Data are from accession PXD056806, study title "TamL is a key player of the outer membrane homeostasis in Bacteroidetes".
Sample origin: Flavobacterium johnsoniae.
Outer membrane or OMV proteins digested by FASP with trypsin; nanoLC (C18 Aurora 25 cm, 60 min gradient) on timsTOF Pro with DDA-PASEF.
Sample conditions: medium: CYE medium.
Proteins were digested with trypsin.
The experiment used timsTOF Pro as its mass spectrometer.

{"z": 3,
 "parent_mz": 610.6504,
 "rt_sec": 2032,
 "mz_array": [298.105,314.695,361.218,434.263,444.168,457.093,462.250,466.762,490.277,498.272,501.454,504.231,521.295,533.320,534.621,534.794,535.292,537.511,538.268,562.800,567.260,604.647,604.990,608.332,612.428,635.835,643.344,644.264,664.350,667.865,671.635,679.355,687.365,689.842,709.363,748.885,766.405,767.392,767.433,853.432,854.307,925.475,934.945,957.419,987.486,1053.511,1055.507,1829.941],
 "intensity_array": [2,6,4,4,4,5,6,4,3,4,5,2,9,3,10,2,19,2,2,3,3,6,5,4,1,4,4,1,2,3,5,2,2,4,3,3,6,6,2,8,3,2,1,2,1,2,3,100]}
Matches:
- MPHIGKIEASSASSVTSK (prob. 90%)
Modifications: none; Molecular formula: C77H132N22O27S; Error: -3.2 ppm; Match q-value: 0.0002; Species: Flavobacterium johnsoniae; Measured neutral mass: 1828.929 Da; Order not fixed by the main ion series: M1-P2, H3-K6, E8-A9, V15-K18
Fragment annotation: y4 at 434.263; y5 at 521.295; y16+++ at 534.621; p-H2O+++ at 604.647; y6 at 608.332; b6 at 664.350; y7 at 679.355; b14-H2O++ at 689.842; y8 at 766.405; y9 at 853.432; y11 at 1053.511; p at 1829.941